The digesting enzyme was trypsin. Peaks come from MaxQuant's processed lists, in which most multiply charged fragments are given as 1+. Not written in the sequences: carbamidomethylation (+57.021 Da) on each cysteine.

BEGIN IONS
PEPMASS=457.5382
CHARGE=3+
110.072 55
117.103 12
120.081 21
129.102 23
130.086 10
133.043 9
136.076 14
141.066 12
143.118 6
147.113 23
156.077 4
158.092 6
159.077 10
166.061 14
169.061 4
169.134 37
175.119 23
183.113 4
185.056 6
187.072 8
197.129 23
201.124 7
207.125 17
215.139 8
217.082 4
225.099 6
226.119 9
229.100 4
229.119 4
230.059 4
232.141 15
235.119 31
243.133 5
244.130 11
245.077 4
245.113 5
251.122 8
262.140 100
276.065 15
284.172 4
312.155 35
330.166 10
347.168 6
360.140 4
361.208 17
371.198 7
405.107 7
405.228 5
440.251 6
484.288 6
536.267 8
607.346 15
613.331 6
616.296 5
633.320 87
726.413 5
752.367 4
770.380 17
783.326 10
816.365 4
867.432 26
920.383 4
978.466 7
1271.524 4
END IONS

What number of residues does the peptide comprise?
It has 11 residues.

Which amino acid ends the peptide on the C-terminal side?
Arginine, R.

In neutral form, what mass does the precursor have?
It comes to 1369.593 Da, via (m/z − 1.00728) × 3.

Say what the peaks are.
175.119	y1 +R
405.228	y3 +MV
536.267	y4 +M
633.320	y5 +P
770.380	y6 +H
867.432	y7 +P
1271.524	y10 +CDE
158.092	y1-NH3
616.296	y5-NH3
978.466	y8-H2O
360.140	PMM internal
405.107	CDE internal
110.072	immonium H
133.043	immonium C(cam)

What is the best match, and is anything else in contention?
- VCDEPHPMMVR | 99%